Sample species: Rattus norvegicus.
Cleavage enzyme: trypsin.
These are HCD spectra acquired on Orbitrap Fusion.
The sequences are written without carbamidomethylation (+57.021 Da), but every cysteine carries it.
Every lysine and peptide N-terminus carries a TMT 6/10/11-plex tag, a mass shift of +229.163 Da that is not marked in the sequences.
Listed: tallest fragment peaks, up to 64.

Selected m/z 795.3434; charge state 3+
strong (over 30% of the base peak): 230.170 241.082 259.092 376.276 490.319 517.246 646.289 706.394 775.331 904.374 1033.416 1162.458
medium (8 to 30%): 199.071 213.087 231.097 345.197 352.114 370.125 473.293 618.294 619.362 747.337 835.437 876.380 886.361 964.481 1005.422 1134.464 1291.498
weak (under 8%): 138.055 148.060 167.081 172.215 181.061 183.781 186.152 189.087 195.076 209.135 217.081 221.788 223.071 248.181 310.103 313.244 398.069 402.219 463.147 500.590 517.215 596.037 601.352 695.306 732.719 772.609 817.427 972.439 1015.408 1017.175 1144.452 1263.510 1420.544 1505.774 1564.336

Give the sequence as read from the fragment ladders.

The precursor's neutral mass is 2383.008 Da, given m/z 795.3434 and charge 3+.

y ladder as read from the C-terminus, with water plus a proton (19.018) as the base:
y1 376.276: +357.258 = K(+229.16)
y2 490.319: +114.043 = N
y3 619.362: +129.043 = E
y4 706.394: +87.032 = S
y5 835.437: +129.043 = E
y6 964.481: +129.044 = E
Gap from the last y ion to MH+: 1419.53 = a gap of unknown composition

b series, reading in from the N-terminus, initial value a proton (1.007):
b1 345.197: +344.190 = D with the terminal +229.16
b2 402.219: +57.022 = G
b3 517.246: +115.027 = D
b4 646.289: +129.043 = E
b5 775.331: +129.042 = E
b6 904.374: +129.043 = E
b7 1033.416: +129.042 = E
b8 1162.458: +129.042 = E
b9 1291.498: +129.040 = E
b10 1420.544: +129.046 = E

The sequence assigned to this spectrum is DGDEEEEEEEEESENK, and its computed mass is 2383.008 Da.

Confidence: confident
Assignments: int(EE-H2O) = 241.082, whole tag = 230.170, b6 = 904.374, b5 = 775.331, y2 = 490.319, b3 = 517.246, int(EE) = 259.092, b7 = 1033.416, y4 = 706.394, b4 = 646.289, y1 = 376.276, b8 = 1162.458, y3 = 619.362, a5 = 747.337, int(EE-CO) = 231.097, a7 = 1005.422, a6 = 876.380, y5 = 835.437, b9 = 1291.498, b1 = 345.197, y2-NH3 = 473.293, y6 = 964.481, a4 = 618.294, a8 = 1134.464, int(ES-H2O) = 199.071, b6-H2O = 886.361, b7-H2O = 1015.408, int(ES) = 217.081, b2 = 402.219, y3-H2O = 601.352, y5-H2O = 817.427, a9 = 1263.510, b10 = 1420.544, int(ES-CO) = 189.087, b8-H2O = 1144.452